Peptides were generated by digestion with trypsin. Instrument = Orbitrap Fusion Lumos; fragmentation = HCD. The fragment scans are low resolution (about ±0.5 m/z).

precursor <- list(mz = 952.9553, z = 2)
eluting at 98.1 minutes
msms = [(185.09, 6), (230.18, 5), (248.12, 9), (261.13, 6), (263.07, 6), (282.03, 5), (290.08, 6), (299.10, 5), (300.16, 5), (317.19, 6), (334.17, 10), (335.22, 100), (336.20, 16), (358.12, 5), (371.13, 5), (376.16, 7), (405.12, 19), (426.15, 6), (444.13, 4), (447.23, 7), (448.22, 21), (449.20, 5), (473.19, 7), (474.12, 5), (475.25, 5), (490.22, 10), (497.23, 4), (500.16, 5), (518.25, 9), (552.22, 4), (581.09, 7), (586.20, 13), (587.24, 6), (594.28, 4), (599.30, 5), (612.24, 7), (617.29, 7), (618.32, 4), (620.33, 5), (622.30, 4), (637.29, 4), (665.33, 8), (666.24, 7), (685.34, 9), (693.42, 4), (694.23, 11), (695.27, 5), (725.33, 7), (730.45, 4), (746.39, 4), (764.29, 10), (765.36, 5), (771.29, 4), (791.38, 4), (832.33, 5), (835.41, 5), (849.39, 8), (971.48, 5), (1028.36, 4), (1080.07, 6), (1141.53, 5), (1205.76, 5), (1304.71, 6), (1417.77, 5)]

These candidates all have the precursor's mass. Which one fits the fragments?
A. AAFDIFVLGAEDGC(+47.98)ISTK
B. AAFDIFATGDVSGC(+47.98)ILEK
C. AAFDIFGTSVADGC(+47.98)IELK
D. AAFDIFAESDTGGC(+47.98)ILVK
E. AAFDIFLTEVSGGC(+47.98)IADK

A, i.e. AAFDIFVLGAEDGC(+47.98)ISTK. Totals of matched b and y ions: 15 for A, 6 for B, 7 for C, 6 for D and 7 for E.

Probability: 0.90
Annotated peaks: y(2)-H2O (230.18) | y(2) (248.12) | b(3) (290.08) | y(3)-H2O (317.19) | y(3) (335.22) | b(4) (405.12) | y(4) (448.22) | y(4) M+1 (449.20) | a(5) (490.22) | b(5)-H2O (500.16) | b(5) (518.25) | y(5) (599.30) | a(6) (637.29) | b(6) (665.33) | y(13)-H2O 2+ (685.34) | y(13) 2+ (694.23) | b(7)-H2O (746.39) | b(7) (764.29) | b(7) M+1 (765.36) | y(7) (771.29) | a(8) (849.39) | y(9) (971.48) | y(10) (1028.36) | y(11) (1141.53)